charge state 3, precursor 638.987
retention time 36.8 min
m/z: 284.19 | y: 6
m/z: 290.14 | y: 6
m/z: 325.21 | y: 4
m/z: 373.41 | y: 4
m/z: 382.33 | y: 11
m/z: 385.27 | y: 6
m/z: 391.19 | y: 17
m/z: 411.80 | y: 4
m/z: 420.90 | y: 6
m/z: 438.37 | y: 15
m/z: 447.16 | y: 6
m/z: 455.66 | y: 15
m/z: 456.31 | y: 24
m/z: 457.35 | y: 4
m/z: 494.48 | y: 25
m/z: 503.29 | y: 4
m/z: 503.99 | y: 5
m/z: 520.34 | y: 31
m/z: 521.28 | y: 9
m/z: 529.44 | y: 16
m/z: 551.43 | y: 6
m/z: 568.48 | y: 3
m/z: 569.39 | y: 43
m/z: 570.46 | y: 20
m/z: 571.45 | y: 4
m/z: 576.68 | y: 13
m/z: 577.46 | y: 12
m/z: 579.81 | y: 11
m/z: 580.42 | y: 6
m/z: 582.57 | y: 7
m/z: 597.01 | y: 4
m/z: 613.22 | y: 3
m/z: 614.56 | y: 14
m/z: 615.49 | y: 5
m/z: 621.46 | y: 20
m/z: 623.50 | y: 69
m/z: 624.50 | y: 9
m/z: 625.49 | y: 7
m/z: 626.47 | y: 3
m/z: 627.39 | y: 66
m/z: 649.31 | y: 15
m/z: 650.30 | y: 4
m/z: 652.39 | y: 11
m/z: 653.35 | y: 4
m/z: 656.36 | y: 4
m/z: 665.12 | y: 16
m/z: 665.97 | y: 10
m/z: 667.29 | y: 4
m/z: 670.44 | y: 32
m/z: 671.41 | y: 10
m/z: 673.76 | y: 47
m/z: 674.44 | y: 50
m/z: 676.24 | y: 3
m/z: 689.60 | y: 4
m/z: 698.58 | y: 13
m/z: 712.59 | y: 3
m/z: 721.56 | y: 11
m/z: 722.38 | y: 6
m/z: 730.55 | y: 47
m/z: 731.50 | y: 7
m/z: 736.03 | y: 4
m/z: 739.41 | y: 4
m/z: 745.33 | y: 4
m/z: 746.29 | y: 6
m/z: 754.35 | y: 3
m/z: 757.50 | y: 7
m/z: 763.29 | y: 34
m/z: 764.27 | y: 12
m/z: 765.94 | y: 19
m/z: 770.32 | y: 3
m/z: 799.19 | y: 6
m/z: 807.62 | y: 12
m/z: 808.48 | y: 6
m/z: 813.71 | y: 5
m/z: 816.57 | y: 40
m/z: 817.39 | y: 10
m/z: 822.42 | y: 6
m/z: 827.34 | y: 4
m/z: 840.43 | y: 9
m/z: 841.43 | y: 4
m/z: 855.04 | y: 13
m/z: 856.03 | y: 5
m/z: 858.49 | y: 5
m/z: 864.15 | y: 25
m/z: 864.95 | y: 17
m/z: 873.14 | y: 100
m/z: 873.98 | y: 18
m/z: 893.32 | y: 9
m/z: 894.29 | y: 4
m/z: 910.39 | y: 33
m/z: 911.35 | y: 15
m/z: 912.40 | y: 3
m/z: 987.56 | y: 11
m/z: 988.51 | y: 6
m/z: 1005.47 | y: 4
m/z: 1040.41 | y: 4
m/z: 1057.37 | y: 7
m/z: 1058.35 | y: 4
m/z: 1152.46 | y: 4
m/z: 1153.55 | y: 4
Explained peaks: b3 (284.19), y2 (290.14), y6^2 (382.33), b4 (385.27), y3 (391.19), b5-H2O (438.37), b5 (456.31), b5 M+1 (457.35), b10-H2O^2 (494.48), y4 (520.34), y4 M+1 (521.28), y8^2 (529.44), b6 (569.39), b6 M+1 (570.46), y9^2 (579.81), y10^2 (623.50), y5 (649.31), y5 M+1 (650.30), b7-H2O (652.39), b7-H2O M+1 (653.35), b7 (670.44), b7 M+1 (671.41), y11^2 (673.76), b13^2 (698.58), y12^2 (730.55), y6-H2O (745.33), y6-NH3 (746.29), b8 (757.50), y6 (763.29), y6 M+1 (764.27), y13^2 (765.94), y14^2 (816.57), b9 (858.49), y15^2 (873.14), y7 (910.39), y7 M+1 (911.35), b10-H2O (987.56), b10-H2O M+1 (988.51)
Candidate sequences:
#1 AVITALTSTFFNEETDR (near certain, 99%)
Formula: C84H131N21O30 | Bonds covered: 14 of 16 | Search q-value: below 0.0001

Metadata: In terms of species, the sample is from Eubacterium limosum. The peptides result from digestion with trypsin. Data acquired on Orbitrap Fusion. Fragment tolerance: 0.5 m/z.